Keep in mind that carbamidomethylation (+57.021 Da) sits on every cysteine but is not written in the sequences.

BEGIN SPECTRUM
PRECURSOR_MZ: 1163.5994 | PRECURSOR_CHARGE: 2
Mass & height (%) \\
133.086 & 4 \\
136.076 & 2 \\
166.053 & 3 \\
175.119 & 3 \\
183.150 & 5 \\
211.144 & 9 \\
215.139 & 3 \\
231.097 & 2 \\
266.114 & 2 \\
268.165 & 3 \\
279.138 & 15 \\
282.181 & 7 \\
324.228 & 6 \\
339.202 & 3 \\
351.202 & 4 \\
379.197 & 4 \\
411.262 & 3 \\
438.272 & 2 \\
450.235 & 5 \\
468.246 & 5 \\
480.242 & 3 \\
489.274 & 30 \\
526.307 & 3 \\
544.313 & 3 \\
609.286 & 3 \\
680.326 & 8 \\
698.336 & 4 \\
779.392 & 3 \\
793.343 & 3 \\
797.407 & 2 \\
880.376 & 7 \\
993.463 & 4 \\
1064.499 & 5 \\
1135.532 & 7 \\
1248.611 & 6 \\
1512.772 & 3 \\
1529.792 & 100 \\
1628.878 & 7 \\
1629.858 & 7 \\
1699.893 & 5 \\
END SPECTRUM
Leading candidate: TEEGPLAVPALLAALSGAACCVR
Confidence: almost certain
Elemental formula: C99H168N28O32S2
Error: +0.9 ppm
Intensity explained: 65%
Cleavages seen: 11 of 22
Protein: DNA-directed RNA polymerase III subunit RPC5 (LOC118264291, A0A2H1VIS8)
Position in protein: 296-318
Neutral mass: 2325.184 Da
Order not shown by the fragments: T1-E2, E3-L6, P9-L11, G17-V22
Explained peaks:
  175.119 y1
  793.343 y7
  880.376 y8
  993.463 y9
  1064.499 y10
  1135.532 y11
  1248.611 y12
  1529.792 y15
  1628.878 y16
  1699.893 y17
  231.097 b2
  698.336 b7
  797.407 b8
  1512.772 y15-NH3
  609.286 b6-H2O
  680.326 b7-H2O
  779.392 b8-H2O
  183.150 int. PL-CO
  211.144 int. PL
  268.165 int. GPL
  282.181 int. PLA
  339.202 int. GPLA

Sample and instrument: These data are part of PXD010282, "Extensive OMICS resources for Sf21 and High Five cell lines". Species listed for the study: Spodoptera frugiperda and Trichoplusia ni. Peptides were produced with trypsin as the protease. Fragment m/z values are singly charged equivalents where a charge could be assigned, and as recorded otherwise.